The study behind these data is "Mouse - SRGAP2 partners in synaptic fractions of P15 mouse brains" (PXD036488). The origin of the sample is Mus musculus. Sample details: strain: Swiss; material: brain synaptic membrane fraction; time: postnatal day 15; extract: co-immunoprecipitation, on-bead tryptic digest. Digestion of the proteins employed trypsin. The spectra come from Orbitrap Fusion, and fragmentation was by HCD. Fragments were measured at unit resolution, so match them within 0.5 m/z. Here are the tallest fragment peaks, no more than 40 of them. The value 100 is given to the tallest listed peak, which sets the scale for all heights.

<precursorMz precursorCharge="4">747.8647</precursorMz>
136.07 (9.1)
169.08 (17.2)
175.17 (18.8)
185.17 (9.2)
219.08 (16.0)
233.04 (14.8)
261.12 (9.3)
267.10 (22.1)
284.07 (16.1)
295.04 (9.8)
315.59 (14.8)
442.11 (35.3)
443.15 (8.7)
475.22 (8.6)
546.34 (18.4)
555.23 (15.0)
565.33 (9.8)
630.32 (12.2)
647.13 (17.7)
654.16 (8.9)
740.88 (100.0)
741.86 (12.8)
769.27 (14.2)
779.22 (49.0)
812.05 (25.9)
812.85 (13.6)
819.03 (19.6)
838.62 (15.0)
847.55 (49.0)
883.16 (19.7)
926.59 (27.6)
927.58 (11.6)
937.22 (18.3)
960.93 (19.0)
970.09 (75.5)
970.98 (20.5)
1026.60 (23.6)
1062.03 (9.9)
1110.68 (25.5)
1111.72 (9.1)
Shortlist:
1. YMM[+15.9949]IVDPAISSAGPAGSYRPYDEGLRR 90%
2. YM[+15.9949]MIVDPAISSAGPAGSYRPYDEGLRR 10%
Modified residues: oxidation on M3
Monoisotopic mass: 2987.4270 Da
Error: +0.9 ppm
Bonds covered: 14 of 26
Source protein: Lysosomal alpha-glucosidase (Gaa, P70699)
Location: 438-464
Order taken from the database: Y1-M2, P14-D22, E23-R26
Fragment matches (top candidate): Y immonium 136.07; y(1) 175.17; a(2) 267.10; b(2) 295.04; y(5)^2 315.59; b(3) 442.11; b(3) 13C 443.15; y(14)^3 546.34; b(4) 555.23; y(15)^3 565.33; y(5) 630.32; y(18)^3 647.13; b(5) 654.16; y(21)^3 740.88; b(6) 769.27; y(22)^3 779.22; y(14)^2 819.03; y(15)^2 847.55; y(16)^2 883.16; y(17)^2 926.59; b(8) 937.22; y(18)^2 970.09; y(19)^2 1026.60; y(20)^2 1062.03; y(21)^2 1110.68